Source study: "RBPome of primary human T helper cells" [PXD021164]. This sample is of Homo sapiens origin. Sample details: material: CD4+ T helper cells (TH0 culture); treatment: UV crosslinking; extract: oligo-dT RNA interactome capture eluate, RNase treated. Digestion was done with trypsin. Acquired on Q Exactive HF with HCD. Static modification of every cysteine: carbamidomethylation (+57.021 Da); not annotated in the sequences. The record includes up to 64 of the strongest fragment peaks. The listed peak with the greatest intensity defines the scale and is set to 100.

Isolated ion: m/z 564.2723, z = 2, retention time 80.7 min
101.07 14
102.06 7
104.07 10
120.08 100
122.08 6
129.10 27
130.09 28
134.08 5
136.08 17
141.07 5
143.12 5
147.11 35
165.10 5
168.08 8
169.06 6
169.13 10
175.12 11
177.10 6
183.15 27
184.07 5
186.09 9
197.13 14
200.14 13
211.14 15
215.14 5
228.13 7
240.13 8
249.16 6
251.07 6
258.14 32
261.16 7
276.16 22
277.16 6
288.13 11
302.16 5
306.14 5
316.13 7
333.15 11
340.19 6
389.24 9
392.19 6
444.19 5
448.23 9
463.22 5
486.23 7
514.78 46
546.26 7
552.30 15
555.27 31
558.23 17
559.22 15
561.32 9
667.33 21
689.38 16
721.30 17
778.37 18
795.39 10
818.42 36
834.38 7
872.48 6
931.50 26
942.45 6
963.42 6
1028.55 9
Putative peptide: QGFQDYIEK
ID confidence: 0.99
Mods: none
Elemental formula: C51H74N12O17
Error: +0.5 ppm
Explained intensity: 57%
Cleavages seen: 7 of 8
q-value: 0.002
Species: Homo sapiens
Observed mass: 1126.530 Da
Residues whose order the peaks leave open: Q1-G2
Peak annotations:
y1 147.11
y2 276.16
y3 389.24
y4 552.30
y5 667.33
y6 795.39
b2 186.09
b3 333.15
y1-H2O 129.10
y1-NH3 130.09
y2-H2O 258.14
y6-NH3 778.37
y7-NH3++ 463.22
b2-H2O 168.08
b2-NH3 169.06
b3-NH3 316.13
b4-NH3 444.19
b5-H2O 558.23
b5-NH3 559.22
b6-H2O 721.30
b7-H2O 834.38
b8-H2O 963.42
a1 101.07
p-H2O++ 555.27
internal-YI-CO 249.16
internal-YI 277.16
imm E 102.06
imm F 120.08
imm Y 136.08